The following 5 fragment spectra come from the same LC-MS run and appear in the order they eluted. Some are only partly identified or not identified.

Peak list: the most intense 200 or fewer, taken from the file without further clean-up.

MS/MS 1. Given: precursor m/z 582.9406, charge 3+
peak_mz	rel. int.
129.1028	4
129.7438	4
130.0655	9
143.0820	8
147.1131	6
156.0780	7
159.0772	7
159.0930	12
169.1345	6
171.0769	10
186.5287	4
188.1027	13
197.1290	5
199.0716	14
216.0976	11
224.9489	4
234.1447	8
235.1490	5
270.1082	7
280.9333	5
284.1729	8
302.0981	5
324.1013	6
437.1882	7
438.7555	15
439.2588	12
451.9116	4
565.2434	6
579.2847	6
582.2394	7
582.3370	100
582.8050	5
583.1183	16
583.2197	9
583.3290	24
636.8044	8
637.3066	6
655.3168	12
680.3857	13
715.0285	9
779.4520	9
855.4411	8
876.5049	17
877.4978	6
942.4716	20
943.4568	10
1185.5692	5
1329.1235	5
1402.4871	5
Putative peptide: NTGTTSGWSSINQEHK
Reliability: firm, 99%
Runners-up: n/a
Molecular formula: C72H111N23O28
Explained intensity: 25%
Cleavages seen: 8 of 15
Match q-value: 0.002
Species: Aspergillus oryzae
Identified fragments: 942.4716 -> y8 | 199.0716 -> b2-17 | 188.1027 -> a2 | 159.0930 -> Imm-W | 655.3168 -> y5 | 216.0976 -> b2 | 636.8044 -> y11(2+) | 284.1729 -> y2 | 855.4411 -> y7 | 147.1131 -> y1 | 637.3066 -> y11(2+) 13C | 1185.5692 -> y10 | 129.1028 -> y1-18

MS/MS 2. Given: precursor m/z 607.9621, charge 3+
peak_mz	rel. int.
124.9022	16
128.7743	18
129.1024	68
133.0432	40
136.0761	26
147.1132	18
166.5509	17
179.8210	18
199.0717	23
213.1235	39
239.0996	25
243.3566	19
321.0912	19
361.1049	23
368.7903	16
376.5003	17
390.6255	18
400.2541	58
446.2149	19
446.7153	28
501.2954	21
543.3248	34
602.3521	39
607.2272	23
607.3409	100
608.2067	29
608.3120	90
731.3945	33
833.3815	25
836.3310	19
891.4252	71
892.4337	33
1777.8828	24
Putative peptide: YKEPGAEGVC[Carbamidomethyl]ETTPGVK
Reliability: good, 90%
Runners-up: n/a
Molecular formula: C78H124N20O28S
Explained intensity: 38%
Cleavages seen: 5 of 16
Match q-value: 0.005
Species: Aspergillus oryzae
Identified fragments: 891.4252 -> y8 | 129.1024 -> y1-18 | 400.2541 -> y4 | 133.0432 -> Imm-C(cam) | 602.3521 -> y6 | 731.3945 -> y7 | 892.4337 -> y8 13C | 136.0761 -> Imm-Y | 446.2149 -> y8(2+) | 147.1132 -> y1

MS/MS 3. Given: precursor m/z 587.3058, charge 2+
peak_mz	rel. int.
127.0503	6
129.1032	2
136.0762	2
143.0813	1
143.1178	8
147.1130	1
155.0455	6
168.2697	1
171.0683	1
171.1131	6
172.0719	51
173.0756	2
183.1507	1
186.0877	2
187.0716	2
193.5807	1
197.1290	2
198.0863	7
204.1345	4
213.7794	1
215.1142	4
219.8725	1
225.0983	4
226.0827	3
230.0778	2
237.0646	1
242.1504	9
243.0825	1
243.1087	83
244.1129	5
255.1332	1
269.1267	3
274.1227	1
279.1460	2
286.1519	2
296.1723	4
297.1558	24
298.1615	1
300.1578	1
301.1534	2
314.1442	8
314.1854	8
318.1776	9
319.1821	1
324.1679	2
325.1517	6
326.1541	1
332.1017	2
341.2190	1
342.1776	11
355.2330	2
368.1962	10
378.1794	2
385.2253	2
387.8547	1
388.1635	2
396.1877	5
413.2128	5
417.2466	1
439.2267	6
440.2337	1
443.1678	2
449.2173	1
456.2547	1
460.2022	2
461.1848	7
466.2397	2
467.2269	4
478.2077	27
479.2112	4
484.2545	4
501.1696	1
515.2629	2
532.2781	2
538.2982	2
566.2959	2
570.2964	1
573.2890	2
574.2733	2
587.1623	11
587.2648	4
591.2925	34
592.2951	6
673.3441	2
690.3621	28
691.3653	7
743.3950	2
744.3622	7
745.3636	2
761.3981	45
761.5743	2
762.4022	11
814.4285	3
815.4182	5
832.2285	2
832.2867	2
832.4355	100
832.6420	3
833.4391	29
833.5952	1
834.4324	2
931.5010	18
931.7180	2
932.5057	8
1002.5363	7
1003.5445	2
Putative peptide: GNAGLGIYSHGK
Reliability: tentative, 45%
Runners-up: GANGLGIYSHGK (speculative, 20%); something unlisted (speculative, 35%)
Two adjacent residues could be the other way round.
Identified fragments (first sequence): 243.1087 -> b3 | 172.0719 -> b2 | 761.3981 -> y7 | 591.2925 -> y5 | 931.5010 -> y9 | 762.4022 -> y7 13C | 242.1504 -> internal-AGL | 143.1178 -> internal-GL-28 | 932.5057 -> y9 13C | 1002.5363 -> y10 | 744.3622 -> y7-17 | 155.0455 -> b2-17 | 171.1131 -> internal-GL | 592.2951 -> y5 13C | 413.2128 -> b5 | 396.1877 -> b5-17 | 244.1129 -> b3 13C | 204.1345 -> y2 | 215.1142 -> a3 | 225.0983 -> b3-18 | 226.0827 -> b3-17 | 745.3636 -> y7-17 13C | 1003.5445 -> y10 13C | 136.0762 -> Imm-Y | 566.2959 -> b7-17 | 129.1032 -> y1-18 | 173.0756 -> b2 13C | 324.1679 -> y3-17 | 186.0877 -> internal-NA | 388.1635 -> internal-YSH | 147.1130 -> y1 | 341.2190 -> internal-GLGI

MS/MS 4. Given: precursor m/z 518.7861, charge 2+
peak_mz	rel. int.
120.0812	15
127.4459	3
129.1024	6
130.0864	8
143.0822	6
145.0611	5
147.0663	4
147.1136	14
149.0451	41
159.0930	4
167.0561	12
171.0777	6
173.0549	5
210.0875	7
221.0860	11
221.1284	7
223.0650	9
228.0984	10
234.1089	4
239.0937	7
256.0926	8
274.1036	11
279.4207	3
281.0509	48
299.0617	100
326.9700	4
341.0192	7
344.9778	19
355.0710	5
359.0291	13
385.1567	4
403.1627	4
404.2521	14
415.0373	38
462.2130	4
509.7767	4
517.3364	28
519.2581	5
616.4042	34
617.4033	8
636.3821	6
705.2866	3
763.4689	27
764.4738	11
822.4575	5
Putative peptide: DGTFVISGLK
Reliability: good, 90%
Runners-up: n/a
Molecular formula: C47H77N11O15
Explained intensity: 29%
Cleavages seen: 5 of 9
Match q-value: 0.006
Species: Aspergillus oryzae
Identified fragments: 616.4042 -> y6 | 763.4689 -> y7 | 120.0812 -> Imm-F | 404.2521 -> y4 | 147.1136 -> y1 | 764.4738 -> y7 13C | 274.1036 -> b3 | 256.0926 -> b3-18 | 130.0864 -> y1-17 | 617.4033 -> y6 13C | 129.1024 -> y1-18 | 173.0549 -> b2 | 145.0611 -> a2 | 509.7767 -> precursor-18(2+) | 403.1627 -> b4-18

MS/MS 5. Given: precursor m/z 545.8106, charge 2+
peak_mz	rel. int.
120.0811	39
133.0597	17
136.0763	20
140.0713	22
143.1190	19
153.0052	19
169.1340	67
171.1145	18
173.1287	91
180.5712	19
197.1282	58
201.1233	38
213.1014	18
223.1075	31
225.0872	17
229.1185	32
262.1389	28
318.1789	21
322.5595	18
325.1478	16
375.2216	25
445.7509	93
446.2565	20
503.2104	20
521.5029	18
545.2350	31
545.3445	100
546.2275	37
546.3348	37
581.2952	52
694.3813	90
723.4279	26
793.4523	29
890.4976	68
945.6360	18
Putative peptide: unknown

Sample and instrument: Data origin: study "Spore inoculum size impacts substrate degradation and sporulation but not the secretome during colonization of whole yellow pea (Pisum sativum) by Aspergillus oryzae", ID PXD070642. The study's record names Lathyrus oleraceus and Aspergillus oryzae RIB40. Sample details: material: aqueous extract of colonized pea; time: 7 days; medium: whole yellow pea (solid-state fermentation). Protease used: trypsin. Measured on Orbitrap Exploris 480.